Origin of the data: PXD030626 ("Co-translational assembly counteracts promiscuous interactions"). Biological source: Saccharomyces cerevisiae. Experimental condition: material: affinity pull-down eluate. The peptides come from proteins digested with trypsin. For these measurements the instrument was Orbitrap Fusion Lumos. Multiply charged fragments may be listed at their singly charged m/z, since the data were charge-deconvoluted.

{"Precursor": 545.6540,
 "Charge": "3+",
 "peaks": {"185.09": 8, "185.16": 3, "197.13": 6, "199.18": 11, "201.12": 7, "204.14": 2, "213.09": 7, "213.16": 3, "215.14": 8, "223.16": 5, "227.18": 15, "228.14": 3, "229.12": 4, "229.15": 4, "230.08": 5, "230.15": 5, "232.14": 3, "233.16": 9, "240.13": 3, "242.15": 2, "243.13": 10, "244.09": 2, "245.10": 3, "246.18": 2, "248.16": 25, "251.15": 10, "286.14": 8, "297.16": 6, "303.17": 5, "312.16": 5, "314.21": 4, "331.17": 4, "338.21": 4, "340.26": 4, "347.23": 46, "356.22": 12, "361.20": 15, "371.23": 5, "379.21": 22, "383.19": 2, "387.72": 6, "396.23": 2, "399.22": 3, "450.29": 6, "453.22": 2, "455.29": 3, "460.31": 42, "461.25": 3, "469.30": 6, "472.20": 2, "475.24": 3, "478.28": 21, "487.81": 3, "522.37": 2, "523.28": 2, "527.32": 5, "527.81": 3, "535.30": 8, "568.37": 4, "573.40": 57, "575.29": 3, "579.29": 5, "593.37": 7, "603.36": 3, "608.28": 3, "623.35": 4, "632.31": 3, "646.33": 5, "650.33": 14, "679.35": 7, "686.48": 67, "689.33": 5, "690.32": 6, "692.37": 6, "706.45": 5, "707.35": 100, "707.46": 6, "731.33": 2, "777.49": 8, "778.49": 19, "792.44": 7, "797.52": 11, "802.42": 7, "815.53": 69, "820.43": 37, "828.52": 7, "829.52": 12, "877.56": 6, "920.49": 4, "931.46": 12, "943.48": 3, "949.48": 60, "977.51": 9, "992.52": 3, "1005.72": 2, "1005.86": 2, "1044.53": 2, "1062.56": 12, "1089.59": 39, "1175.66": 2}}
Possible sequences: {"HIQVGDGLEILIVTK": "confident, 99%"}
Elemental formula: C74H127N19O22
Monoisotopic mass: 1633.9403 Da
Explained intensity: 73%
Backbone bonds with an ion: 12 of 14
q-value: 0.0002
Source protein: Proteasome subunit beta type-6 (PRE7, P23724)
Residues: 214-228
Labelled peaks: 185.16 is int. IV-CO; 199.18 is int. IL-CO; 201.12 is int. VT; 213.16 is int. IV; 215.14 is int. LE-CO; 223.16 is a2; 227.18 is int. IL; 228.14 is int. QV; 230.08 is int. GDG; 230.15 is y2-H2O; 242.15 is int. IQ; 243.13 is int. LE; 248.16 is y2; 251.15 is b2; 286.14 is int. DGL; 314.21 is int. IVT; 338.21 is int. LEI-H2O; 340.26 is int. ILI; 347.23 is y3; 356.22 is int. LEI; 361.20 is b3-H2O; 379.21 is b3; 460.31 is y4; 461.25 is b4-NH3; 469.30 is int. LEIL; 475.24 is b9^2; 478.28 is b4; 535.30 is b5; 573.40 is y5; 632.31 is b6-H2O; 650.33 is b6; 679.35 is a7; 686.48 is y6; 689.33 is b7-H2O; 690.32 is b7-NH3; 707.35 is b7; 792.44 is a8; 797.52 is y7-H2O; 802.42 is b8-H2O; 815.53 is y7; 820.43 is b8; 931.46 is b9-H2O; 949.48 is b9; 1062.56 is b10